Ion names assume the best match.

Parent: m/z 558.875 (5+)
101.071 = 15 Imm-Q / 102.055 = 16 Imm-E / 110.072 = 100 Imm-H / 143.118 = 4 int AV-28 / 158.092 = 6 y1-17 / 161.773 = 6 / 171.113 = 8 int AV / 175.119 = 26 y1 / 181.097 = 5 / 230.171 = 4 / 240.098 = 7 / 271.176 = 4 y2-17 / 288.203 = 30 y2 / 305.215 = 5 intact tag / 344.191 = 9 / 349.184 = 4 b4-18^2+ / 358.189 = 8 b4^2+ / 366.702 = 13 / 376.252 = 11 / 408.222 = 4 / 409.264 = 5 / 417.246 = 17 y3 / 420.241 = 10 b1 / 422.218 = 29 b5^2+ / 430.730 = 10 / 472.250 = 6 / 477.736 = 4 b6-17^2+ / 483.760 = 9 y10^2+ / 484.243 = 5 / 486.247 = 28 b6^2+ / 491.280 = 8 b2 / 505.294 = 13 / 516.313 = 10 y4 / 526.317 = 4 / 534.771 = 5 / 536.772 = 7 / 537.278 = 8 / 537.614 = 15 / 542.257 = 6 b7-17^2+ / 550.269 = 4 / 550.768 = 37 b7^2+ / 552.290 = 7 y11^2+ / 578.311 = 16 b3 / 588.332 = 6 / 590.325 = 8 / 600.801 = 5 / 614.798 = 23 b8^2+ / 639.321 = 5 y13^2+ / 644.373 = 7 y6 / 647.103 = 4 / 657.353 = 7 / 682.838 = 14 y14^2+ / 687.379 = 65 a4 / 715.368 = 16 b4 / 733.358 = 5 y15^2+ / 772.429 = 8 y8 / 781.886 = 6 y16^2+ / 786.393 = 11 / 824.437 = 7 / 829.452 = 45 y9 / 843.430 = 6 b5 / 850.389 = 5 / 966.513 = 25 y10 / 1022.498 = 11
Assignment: [+304.2071]-DASHQQEQPTSSSHHGGAGAVEIR (prob. 0.99)
Elemental formula: C108[13C]7H181N37[15N]2O42
Calculated monoisotopic mass: 2789.3402 Da
Intensity explained: 75%
Cleavages seen: 20 of 23
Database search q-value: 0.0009
Taxon: Homo sapiens
Measured neutral mass: 2789.339 Da
Stretches of unproven order: G17-A18, G19-A20

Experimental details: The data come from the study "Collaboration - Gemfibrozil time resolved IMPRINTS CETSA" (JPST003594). Source organism: Homo sapiens. Peptides were produced with trypsin as the protease. Fragmentation was carried out by HCD, with Q Exactive as the instrument.